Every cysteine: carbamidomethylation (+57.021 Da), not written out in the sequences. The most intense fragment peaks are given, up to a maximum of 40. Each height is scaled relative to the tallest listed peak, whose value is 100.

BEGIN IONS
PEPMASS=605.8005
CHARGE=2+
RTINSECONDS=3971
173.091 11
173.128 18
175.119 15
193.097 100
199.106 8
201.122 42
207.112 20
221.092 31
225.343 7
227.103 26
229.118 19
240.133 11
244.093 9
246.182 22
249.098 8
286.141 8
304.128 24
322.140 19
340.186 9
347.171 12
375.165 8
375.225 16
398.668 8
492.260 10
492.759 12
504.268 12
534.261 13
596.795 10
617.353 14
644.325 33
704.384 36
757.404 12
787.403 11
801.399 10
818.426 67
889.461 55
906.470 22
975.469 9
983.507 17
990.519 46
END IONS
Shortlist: {"GYTANSLEEVK": "almost certain"}
Mods: none
Precursor error: -1.1 ppm
Protein: Thiamine-phosphate synthase 1 (thiE1, O66833)
Residues: 104-114
Organism: Aquifex aeolicus
Residues whose order the peaks leave open: G1-Y2, V10-K11
Explained peaks:
- internal-TA, 173.091
- internal-SL-28, 173.128
- a2, 193.097
- internal-SL, 201.122
- b2, 221.092
- internal-EV, 229.118
- y2, 246.182
- b3-18, 304.128
- b3, 322.140
- b4-18, 375.165
- y3, 375.225
- y4, 504.268
- p-18^2, 596.795
- y5, 617.353
- y6, 704.384
- y7-17, 801.399
- y7, 818.426
- y8, 889.461
- y9, 990.519

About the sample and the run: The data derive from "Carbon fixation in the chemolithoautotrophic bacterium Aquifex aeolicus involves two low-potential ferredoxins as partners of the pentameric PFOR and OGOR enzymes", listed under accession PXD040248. This one is from Aquifex aeolicus. The sample: strain: VF5; material: cells; medium: SME mineral medium with thiosulfate under H2/CO2; time: late exponential phase; extract: total protein extract (5% SDS), S-Trap digestion. Peptides were generated by digestion with trypsin. Fragmentation: HCD; instrument: Q Exactive.